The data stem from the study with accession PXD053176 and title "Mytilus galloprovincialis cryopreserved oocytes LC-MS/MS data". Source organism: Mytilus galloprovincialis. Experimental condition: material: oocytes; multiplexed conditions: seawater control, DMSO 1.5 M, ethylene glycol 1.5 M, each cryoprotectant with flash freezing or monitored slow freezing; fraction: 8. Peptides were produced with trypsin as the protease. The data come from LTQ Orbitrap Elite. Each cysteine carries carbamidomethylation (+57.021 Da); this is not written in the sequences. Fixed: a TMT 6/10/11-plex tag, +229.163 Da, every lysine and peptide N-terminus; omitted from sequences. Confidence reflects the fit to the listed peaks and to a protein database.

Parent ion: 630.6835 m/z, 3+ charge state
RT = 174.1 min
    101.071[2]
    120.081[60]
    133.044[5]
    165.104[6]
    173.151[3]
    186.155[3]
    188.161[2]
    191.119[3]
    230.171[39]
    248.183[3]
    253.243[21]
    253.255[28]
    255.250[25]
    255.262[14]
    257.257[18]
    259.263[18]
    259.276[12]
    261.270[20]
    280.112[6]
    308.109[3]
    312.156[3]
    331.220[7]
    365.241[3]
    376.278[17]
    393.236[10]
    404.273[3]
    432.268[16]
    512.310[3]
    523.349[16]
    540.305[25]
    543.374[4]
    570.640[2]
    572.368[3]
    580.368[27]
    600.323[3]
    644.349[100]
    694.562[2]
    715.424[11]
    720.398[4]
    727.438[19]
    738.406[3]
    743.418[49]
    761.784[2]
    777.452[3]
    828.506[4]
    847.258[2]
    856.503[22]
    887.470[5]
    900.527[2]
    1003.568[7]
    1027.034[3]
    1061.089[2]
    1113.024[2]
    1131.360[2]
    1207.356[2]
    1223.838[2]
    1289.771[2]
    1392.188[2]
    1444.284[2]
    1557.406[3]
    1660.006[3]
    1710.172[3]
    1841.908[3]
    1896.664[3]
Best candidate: TTPDVIFCFGFK
Certainty: 99%
Modifications: only the fixed ones
Elemental formula: C84[13C]8H138N16[15N]2O22S
Theoretical neutral mass: 1889.0163 Da
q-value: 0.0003
Protein match: Small ribosomal subunit protein eS24 (MGAL_10B046296, A0A8B6BL09)
Organism: Mytilus galloprovincialis
Neutral mass: 1889.029 Da
Fragment assignments: Imm-F (120.081) | Imm-C(cam) (133.044) | tag ion (230.171) | FC-CO internal (280.112) | FC internal (308.109) | PDV internal (312.156) | b1 (331.220) | y1 (376.278) | a2 (404.273) | b2 (432.268) | y2 (523.349) | y3 (580.368) | b4 (644.349) | a5 (715.424) | y4 (727.438) | b5 (743.418) | a6 (828.506) | b6 (856.503) | y5 (887.470) | b7 (1003.568)